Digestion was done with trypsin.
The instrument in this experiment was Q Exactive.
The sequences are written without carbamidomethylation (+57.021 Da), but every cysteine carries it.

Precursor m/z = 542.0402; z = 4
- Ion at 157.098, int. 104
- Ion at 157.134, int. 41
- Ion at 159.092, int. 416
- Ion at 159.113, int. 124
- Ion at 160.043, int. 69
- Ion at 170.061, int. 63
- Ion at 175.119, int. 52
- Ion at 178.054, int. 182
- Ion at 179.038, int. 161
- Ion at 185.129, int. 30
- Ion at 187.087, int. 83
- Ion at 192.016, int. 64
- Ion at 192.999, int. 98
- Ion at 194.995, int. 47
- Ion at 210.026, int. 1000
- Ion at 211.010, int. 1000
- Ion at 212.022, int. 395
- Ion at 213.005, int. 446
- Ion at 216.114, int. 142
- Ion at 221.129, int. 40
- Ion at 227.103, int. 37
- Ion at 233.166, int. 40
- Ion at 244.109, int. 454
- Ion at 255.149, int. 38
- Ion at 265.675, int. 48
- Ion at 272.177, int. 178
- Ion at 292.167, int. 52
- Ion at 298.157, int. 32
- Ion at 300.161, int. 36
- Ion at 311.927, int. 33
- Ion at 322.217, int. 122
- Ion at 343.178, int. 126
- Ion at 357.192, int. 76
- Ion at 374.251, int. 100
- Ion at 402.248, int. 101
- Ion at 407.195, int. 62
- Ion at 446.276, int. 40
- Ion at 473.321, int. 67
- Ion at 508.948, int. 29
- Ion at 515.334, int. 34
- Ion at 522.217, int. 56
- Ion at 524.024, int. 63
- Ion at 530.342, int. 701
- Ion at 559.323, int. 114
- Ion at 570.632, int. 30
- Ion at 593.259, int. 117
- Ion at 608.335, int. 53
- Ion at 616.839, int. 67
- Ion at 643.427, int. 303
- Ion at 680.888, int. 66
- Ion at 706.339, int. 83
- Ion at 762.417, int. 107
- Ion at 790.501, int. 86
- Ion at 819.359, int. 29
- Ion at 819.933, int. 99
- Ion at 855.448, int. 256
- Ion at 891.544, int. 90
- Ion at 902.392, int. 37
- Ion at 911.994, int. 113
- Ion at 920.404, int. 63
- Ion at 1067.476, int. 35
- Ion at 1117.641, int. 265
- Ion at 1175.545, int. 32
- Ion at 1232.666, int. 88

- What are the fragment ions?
  y5 530.342; imm. W 159.092; y6 643.427; y10 1117.641; y15^2 855.448; b3 343.178; y6^2 322.217; y10^2 559.323; y16^2 911.994; y13^2 762.417; b2 157.098; y3 374.251; y14^2 819.933; y8 891.544; y11 1232.666; y7 790.501; internal GWI 357.192; y11^2 616.839; y4 473.321; y12^2 680.888; internal DYK 407.195; internal DYKD 522.217; y16^3 608.335; y5^2 265.675; y8^2 446.276; y15^3 570.632

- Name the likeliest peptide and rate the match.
  VGWIADYKDPETFLGVARK (0.99)

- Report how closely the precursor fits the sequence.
  0.0 ppm, based on a calculated m/z of 542.0402.